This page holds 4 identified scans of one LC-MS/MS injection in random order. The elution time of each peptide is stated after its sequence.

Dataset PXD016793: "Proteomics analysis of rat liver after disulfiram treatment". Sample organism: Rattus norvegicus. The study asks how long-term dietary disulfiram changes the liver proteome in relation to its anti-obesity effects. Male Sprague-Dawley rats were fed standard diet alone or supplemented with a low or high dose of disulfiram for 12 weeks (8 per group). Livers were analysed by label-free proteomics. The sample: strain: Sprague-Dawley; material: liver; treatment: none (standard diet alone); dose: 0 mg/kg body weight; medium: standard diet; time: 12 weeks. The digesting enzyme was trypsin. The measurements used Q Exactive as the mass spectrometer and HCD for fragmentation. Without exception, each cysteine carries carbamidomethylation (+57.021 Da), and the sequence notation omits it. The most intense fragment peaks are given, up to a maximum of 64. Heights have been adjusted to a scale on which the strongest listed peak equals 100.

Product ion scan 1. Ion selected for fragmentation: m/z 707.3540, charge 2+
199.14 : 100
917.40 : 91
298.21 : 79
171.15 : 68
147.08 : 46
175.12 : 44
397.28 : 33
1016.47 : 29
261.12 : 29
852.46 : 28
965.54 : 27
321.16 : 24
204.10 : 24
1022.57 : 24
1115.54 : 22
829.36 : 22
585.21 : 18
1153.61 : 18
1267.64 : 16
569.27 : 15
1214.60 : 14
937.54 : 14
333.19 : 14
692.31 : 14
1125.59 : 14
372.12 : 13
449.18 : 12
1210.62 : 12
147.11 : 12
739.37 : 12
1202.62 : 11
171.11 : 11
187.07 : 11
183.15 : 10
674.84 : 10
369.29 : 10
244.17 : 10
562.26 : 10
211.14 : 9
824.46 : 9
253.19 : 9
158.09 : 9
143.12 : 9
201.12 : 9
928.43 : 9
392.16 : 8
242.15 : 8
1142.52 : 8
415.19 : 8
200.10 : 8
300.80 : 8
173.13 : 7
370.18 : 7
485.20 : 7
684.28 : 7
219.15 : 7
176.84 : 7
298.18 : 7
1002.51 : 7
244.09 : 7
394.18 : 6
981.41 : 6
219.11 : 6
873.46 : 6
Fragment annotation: y1 147.08; y2 204.10; y3 261.12; y4 392.16; y5 449.18; y6 562.26; b5 569.27; b7 739.37; b8 852.46; b9 965.54; b10 1022.57; b11 1153.61; b12 1210.62; b13 1267.64; y2-NH3 187.07; y3-NH3 244.09; a8 824.46; a9 937.54; internal-GLIL 397.28
Peptide: AERPDGLILGMGGQ 0.90
tR = 99.0 min

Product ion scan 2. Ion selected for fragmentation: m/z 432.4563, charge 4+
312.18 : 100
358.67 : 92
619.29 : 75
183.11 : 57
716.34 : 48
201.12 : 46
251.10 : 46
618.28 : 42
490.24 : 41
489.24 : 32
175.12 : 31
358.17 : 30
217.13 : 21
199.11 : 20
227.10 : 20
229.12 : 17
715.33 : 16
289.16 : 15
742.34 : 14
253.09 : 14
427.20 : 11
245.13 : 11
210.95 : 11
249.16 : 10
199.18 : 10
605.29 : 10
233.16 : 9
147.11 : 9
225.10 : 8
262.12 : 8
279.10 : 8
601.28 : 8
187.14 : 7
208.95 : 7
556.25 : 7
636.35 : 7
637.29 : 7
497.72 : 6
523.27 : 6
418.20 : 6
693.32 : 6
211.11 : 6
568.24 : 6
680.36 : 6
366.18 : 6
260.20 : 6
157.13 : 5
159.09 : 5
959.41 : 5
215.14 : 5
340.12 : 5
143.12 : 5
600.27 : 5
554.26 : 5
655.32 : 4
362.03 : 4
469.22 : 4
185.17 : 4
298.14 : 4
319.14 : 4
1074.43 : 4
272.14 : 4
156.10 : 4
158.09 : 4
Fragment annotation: y1 175.12; y2 312.18; y3 427.20; y4 556.25; y5 655.32; y6 742.34; y8(2+) 497.72; y9(2+) 554.26; b2 229.12; y1-NH3 158.09; b2-H2O 211.11; a2 201.12; internal-DHS 340.12; internal-IDH 366.18
Peptide: EVLDYIDHSVEN(deam)HR 0.99
tR = 79.6 min

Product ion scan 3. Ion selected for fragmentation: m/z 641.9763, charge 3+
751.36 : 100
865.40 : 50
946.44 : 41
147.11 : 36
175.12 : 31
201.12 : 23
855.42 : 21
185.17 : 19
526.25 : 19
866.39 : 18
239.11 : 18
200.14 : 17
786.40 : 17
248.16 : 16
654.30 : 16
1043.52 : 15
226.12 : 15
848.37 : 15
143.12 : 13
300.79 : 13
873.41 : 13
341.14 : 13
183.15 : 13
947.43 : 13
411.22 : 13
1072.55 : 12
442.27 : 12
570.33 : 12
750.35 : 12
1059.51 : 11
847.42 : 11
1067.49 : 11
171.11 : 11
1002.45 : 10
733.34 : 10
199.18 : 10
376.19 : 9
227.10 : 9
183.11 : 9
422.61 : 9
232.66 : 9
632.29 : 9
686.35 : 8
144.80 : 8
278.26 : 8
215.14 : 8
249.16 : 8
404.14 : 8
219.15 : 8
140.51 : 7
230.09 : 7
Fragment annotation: y1 147.11; y2 248.16; y3 411.22; y4 526.25; y5 654.30; y6 751.36; y6(2+) 376.19; y7 865.40; b2 200.14; b4 442.27; b6 570.33; b8 786.40; b9 946.44; b10 1059.51; y6-H2O 733.34; y7-NH3 848.37; b2-NH3 183.11; internal-LG-CO 143.12; internal-LG 171.11; internal-PQ 226.12; internal-PQD 341.14
Peptide: AKELGATDCINPQDYTK 0.99
tR = 70.8 min

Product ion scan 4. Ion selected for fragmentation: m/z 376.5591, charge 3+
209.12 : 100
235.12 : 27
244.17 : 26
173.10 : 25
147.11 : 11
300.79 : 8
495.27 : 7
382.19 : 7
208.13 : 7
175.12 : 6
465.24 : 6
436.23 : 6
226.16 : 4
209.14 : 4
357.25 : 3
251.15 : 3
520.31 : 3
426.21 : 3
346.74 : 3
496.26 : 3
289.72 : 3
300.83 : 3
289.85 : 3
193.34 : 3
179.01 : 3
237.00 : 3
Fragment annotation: y1 147.11; y2 244.17; y3 357.25; y4 520.31; b2 235.12; b3 382.19; b4 495.27
Peptide: PHFIIYLPK 0.99
tR = 102.9 min